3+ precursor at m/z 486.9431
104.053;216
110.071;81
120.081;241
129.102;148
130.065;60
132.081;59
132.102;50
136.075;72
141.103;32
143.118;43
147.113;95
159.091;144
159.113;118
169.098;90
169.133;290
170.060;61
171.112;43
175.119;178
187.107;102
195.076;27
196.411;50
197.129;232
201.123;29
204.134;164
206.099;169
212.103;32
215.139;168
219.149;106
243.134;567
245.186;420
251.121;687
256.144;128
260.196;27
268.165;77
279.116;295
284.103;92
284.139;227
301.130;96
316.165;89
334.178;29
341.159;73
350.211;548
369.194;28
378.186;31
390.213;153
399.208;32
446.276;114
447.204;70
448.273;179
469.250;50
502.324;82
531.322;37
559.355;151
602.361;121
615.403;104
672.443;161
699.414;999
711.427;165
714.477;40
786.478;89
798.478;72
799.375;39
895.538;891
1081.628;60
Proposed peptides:
1. MFVSVPVPALKDR [almost certain, 99%]
Precursor error: +0.7 ppm; Intensity explained: 56%; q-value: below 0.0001; Protein: Prefoldin subunit 1 (SMACR_00480, A0A8S8ZX62); Location: 66-78; Protein's organism: Sordaria macrospora; Neutral mass: 1457.807 Da; Residues whose order the peaks leave open: M1-F2, S4-V5, L10-D12
Peak labels: 175.119 is y1+ | 531.322 is y4+ | 602.361 is y5+ | 699.414 is y6+ | 350.211 is y6++ | 798.478 is y7+ | 895.538 is y8+ | 448.273 is y8++ | 1081.628 is y10+ | 279.116 is b2+ | 378.186 is b3+ | 447.204 is b4-H2O+ | 251.121 is a2+ | 141.103 is int PA-CO | 159.113 is int VS-CO | 169.098 is int PA | 169.133 is int VP-CO | 187.107 is int VS | 197.129 is int VP | 268.165 is int VPA | 316.165 is int FVS-H2O | 334.178 is int FVS | 104.053 is imm. M | 120.081 is imm. F

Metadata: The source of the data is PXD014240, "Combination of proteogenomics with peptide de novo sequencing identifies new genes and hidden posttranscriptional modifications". Sample source (organism): Sordaria macrospora. Conditions of this sample: strain: R19027 (wild type); genotype: wild type; genome: PRJNA391581; material: mycelium; time: 7 days; medium: BMM liquid medium; method: trypsin digestion, pH 8. Cleaved with trypsin.